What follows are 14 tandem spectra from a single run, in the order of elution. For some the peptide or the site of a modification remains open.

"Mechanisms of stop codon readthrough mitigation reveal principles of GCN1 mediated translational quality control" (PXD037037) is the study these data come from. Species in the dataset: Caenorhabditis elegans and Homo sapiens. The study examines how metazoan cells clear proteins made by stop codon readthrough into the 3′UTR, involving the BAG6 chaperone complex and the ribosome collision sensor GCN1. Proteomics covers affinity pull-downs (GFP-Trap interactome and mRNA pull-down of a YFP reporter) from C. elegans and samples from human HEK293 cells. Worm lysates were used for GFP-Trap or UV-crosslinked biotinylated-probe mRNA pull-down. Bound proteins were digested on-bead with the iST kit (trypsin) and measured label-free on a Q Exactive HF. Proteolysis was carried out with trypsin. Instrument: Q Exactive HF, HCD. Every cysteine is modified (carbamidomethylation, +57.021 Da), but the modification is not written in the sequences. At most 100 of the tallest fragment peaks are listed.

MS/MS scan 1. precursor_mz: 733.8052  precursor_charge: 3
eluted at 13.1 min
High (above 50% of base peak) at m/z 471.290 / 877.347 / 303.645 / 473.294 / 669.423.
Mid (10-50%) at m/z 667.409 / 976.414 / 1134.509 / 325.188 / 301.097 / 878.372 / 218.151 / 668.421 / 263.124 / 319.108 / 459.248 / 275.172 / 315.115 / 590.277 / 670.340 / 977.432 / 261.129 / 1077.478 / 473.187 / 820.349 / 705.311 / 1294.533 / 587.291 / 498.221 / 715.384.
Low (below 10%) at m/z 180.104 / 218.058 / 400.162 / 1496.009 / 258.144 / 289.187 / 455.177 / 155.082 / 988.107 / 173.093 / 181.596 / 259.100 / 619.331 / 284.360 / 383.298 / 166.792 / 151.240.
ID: unknown

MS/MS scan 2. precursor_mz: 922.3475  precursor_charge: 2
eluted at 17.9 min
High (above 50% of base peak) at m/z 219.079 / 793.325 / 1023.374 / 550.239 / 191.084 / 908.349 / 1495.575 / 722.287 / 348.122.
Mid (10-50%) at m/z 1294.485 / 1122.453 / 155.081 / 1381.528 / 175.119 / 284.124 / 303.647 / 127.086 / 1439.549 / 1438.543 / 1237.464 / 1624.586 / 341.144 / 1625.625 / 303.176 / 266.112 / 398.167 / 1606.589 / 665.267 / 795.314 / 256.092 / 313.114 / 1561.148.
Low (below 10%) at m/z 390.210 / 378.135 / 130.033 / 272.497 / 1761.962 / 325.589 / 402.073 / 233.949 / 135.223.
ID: no reliable match

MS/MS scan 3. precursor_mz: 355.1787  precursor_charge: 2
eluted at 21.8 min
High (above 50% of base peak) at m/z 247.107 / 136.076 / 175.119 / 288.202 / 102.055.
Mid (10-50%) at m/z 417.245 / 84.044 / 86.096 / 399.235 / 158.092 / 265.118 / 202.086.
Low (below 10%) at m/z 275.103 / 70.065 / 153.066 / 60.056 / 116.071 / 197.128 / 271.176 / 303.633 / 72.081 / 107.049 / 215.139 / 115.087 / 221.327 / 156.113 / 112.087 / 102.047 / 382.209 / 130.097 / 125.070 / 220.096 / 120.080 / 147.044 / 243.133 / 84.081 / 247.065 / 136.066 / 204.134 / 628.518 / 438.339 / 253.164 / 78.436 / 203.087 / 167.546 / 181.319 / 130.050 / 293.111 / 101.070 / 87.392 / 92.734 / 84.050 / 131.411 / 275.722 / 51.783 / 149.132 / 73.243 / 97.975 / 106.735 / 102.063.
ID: not identified

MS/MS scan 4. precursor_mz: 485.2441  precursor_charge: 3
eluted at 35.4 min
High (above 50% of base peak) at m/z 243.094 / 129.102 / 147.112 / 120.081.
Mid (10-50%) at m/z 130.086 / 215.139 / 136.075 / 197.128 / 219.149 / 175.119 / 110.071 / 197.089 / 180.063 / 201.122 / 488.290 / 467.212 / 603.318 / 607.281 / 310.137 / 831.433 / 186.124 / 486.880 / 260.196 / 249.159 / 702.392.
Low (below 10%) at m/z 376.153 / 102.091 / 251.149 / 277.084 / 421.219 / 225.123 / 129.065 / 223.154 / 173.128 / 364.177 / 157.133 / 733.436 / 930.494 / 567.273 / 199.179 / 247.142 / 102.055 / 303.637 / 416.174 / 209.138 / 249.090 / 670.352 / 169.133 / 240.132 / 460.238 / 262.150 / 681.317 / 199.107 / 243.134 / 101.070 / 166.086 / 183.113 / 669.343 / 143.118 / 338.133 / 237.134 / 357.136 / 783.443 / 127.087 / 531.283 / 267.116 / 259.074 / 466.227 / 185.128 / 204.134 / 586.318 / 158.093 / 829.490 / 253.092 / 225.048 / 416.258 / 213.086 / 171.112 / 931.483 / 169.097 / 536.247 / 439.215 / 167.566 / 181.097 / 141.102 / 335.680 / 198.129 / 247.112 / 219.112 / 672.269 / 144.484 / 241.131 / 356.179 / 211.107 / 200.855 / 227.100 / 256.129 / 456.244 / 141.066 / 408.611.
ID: unknown

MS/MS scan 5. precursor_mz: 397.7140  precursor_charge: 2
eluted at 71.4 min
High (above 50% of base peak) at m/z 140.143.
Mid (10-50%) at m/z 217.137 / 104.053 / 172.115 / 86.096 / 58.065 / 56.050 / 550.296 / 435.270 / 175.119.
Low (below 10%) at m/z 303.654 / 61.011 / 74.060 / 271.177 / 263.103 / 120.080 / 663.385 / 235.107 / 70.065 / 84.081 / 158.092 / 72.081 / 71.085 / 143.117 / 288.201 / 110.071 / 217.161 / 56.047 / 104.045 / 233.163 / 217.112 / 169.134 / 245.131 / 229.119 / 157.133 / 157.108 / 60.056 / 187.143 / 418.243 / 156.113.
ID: none found

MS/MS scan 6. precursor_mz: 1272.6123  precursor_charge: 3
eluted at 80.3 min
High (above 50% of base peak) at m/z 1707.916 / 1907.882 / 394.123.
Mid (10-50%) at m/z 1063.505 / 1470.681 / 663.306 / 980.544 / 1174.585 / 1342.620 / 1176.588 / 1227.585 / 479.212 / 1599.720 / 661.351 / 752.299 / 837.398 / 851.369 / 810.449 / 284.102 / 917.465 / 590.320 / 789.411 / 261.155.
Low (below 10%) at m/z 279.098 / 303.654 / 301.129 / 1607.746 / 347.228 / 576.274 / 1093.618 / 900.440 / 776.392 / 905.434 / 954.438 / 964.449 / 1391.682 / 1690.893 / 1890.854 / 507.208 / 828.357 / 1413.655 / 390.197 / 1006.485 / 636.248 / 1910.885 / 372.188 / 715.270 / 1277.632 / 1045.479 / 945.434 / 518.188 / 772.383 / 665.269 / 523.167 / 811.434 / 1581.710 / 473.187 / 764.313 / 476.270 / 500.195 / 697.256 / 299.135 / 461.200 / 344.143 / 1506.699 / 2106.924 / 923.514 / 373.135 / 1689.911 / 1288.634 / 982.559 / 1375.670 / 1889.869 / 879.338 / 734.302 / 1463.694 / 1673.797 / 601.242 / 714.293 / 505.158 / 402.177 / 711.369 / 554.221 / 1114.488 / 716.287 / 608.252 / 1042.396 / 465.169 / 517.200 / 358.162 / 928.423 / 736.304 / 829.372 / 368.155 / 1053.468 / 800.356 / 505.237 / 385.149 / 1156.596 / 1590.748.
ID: no reliable match

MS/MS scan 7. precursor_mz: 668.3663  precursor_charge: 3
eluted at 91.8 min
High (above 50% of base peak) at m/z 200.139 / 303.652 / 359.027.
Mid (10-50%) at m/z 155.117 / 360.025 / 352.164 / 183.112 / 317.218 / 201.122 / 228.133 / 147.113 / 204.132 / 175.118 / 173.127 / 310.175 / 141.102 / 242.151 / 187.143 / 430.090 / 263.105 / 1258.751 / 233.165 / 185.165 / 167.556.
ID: not identified

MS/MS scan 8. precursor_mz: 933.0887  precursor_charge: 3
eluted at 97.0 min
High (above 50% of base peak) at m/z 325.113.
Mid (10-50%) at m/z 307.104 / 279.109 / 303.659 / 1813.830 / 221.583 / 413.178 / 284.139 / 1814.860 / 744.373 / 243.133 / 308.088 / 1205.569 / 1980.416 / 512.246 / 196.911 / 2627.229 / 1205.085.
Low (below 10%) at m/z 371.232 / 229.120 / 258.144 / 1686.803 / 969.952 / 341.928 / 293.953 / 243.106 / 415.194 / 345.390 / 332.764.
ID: none found

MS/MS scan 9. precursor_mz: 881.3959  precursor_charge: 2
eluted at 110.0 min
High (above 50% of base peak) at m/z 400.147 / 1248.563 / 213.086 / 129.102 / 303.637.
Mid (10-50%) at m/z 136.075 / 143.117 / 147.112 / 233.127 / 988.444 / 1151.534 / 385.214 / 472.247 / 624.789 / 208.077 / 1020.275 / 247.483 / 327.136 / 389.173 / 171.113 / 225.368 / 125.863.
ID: none found

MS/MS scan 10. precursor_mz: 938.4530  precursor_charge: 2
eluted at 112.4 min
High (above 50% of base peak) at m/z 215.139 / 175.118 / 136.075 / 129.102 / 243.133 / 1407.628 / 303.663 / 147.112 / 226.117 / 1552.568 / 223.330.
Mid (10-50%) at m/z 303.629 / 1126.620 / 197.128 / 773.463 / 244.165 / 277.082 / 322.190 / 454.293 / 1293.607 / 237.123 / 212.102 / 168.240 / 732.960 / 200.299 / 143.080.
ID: no peptide assigned

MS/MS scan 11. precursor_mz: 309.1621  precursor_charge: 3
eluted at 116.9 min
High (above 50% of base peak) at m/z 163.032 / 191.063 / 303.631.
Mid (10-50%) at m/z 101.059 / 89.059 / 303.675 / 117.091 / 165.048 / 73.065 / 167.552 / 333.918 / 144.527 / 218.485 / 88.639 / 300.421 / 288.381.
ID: unknown

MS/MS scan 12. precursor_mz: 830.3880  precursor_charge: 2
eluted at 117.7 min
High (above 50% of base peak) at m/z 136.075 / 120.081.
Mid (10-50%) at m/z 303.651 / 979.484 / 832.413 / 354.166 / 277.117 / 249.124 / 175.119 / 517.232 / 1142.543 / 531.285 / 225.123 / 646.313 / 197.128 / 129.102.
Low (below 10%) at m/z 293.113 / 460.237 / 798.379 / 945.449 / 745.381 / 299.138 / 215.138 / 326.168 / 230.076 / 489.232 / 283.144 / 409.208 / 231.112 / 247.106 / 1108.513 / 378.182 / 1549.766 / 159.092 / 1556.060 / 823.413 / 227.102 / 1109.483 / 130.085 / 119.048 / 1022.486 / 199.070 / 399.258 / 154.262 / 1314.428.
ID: no peptide assigned

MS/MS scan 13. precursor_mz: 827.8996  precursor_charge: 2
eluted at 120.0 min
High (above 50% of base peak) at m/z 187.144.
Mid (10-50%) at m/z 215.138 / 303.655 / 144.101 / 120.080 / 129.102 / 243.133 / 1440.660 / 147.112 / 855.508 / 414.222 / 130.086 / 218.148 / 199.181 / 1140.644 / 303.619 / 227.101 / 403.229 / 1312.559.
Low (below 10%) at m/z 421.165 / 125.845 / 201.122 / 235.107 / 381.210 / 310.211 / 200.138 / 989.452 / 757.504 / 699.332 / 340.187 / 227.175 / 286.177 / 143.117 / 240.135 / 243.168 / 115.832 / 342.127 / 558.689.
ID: no peptide assigned

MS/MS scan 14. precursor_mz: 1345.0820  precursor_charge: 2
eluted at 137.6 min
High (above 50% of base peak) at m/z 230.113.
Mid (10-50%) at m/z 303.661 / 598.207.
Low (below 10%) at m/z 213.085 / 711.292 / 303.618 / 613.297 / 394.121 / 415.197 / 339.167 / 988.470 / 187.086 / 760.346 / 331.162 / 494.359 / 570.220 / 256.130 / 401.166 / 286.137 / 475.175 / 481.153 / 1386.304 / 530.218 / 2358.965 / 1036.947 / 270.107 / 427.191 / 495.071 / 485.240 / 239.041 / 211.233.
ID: no confident match